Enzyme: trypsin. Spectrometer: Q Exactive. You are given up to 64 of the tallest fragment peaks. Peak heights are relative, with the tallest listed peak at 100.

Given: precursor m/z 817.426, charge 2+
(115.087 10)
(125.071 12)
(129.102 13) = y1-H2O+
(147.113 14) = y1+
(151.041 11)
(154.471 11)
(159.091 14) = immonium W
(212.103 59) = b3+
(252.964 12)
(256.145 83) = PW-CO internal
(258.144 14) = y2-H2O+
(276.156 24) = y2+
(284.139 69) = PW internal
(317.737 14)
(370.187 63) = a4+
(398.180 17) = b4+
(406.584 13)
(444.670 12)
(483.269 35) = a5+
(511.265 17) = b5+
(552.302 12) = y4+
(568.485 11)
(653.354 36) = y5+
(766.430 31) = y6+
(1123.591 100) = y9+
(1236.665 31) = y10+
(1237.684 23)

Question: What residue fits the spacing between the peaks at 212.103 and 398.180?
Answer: Here the gap is 186.077, a match for tryptophan (W) with its residue mass of 186.079.

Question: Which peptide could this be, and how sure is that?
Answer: GGPWLDELITYIEK
Assignment confidence: 99%